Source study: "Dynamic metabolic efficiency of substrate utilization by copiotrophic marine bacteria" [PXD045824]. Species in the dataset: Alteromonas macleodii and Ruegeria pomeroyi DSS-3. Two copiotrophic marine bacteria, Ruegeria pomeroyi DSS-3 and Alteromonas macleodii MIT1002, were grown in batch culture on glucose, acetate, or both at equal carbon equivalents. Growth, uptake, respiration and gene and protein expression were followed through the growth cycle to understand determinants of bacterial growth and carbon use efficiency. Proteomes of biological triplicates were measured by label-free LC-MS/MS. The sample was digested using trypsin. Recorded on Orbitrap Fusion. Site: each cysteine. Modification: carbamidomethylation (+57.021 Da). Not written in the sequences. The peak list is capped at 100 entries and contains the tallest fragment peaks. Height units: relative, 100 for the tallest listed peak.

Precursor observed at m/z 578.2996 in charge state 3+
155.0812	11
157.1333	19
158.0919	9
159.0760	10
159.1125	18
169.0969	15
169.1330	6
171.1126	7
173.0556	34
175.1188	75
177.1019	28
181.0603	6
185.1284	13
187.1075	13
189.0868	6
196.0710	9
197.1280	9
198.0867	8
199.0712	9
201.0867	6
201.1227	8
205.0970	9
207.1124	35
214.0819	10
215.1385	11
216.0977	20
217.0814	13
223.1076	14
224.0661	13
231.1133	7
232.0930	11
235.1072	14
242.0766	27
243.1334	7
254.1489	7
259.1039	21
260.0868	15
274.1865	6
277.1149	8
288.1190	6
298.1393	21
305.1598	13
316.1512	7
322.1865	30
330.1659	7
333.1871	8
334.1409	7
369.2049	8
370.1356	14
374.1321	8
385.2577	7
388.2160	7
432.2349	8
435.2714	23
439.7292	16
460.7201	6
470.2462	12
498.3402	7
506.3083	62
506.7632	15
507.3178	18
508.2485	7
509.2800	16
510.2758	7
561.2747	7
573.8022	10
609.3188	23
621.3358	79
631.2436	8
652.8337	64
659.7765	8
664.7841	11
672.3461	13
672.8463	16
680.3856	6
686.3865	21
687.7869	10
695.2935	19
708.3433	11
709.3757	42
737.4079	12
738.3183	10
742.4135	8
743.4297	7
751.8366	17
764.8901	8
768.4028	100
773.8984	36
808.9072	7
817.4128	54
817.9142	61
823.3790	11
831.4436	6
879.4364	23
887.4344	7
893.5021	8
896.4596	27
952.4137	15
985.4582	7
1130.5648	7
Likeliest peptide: VSELSAELEMLRAER
Match probability: 0.99
Lower-ranked matches: -
Formula: C72H125N21O26S | Theoretical neutral mass: 1731.8825 Da | Error: -3.2 ppm | Backbone bonds with an ion: 9 of 14 | Species: Ruegeria pomeroyi | Neutral mass: 1731.877 Da
Peak annotations: y1-NH3 (158.0919) | a2 (159.1125) | b2-H2O (169.0969) | y1 (175.1188) | b2 (187.1075) | SAE internal (288.1190) | b3-H2O (298.1393) | b3 (316.1512) | SEL internal (330.1659) | y6(2+) (388.2160) | y8(2+) (509.2800) | y9(2+) (573.8022) | y10(2+) (609.3188) | y11(2+) (652.8337) | y12(2+) (709.3757) | y13-H2O(2+) (764.8901) | y13(2+) (773.8984) | y14-NH3(2+) (808.9072) | y14(2+) (817.4128) | y14(2+)+i (817.9142) | y7-NH3 (887.4344)